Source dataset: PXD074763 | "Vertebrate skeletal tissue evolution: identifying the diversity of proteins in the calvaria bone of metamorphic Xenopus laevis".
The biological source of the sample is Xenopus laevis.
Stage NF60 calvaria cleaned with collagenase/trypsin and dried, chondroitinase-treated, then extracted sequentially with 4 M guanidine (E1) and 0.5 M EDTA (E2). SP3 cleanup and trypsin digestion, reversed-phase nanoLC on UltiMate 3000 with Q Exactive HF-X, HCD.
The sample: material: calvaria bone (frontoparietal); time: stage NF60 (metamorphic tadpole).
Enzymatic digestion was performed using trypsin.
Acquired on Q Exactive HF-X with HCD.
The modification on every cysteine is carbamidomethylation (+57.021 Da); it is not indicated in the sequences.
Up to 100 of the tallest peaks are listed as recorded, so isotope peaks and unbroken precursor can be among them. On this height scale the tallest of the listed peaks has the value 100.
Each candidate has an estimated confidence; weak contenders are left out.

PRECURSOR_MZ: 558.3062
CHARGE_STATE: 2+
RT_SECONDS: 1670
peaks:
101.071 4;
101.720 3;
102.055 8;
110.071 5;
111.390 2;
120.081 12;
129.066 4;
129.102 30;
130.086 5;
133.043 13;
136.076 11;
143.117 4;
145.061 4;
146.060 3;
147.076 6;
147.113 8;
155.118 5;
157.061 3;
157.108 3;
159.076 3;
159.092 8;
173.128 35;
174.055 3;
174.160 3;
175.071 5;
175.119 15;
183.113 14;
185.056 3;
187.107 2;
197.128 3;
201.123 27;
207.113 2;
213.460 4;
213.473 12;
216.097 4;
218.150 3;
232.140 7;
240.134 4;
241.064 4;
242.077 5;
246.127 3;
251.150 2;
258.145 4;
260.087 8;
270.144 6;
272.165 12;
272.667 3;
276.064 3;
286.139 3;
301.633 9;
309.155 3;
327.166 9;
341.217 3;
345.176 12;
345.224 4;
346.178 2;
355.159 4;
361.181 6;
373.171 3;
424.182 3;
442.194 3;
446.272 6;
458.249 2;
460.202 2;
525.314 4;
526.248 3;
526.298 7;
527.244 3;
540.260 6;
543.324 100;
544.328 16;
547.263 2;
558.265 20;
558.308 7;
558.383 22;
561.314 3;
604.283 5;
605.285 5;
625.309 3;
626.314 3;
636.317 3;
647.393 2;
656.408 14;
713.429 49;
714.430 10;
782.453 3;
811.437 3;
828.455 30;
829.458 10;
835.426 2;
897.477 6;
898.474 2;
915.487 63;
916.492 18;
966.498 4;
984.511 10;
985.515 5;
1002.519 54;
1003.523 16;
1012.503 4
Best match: ISSN[+0.9840]GLPTGIR [confident]
Modifications: deamidation on N4; Chemical formula: C47H82N14O17; Mass error: -0.3 ppm; Matched intensity: 63%; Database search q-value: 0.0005; Protein: Plasma kallikrein B1 isoform X1 (klkb1.L, A0A8J1M5A3); Residues: 349-359; Species: Xenopus laevis; Residues the ladder does not order: G9-I10
Peak assignments: int SS-CO at 147.08 | int SS-H2O at 157.06 | y1-H2O at 157.11 | int TG at 159.08 | a2 at 173.13 | int SS at 175.07 | y1 at 175.12 | b2-H2O at 183.11 | b2 at 201.12 | int SN[+0.9840]G-H2O at 242.08 | int SN[+0.9840]G at 260.09 | b3-H2O at 270.14 | y5(2+) at 272.17 | y5(2+) isotope at 272.67 | int N[+0.9840]GL at 286.14 | y3 at 345.22 | int SN[+0.9840]GL at 373.17 | b5-H2O at 442.19 | y4 at 446.27 | y9(2+) at 458.25 | b5 at 460.20 | y5-H2O at 525.31 | y5-NH3 at 526.30 | y5 at 543.32 | y5 isotope at 544.33 | parent(2+) at 558.31 | y6 at 656.41 | y7 at 713.43 | y7 isotope at 714.43 | y8-NH3 at 811.44 | y8 at 828.46 | y8 isotope at 829.46 | y9-H2O at 897.48 | y9-H2O isotope at 898.47 | y9 at 915.49 | y9 isotope at 916.49 | y10-H2O at 984.51 | y10-H2O isotope at 985.52 | y10 at 1002.52 | y10 isotope at 1003.52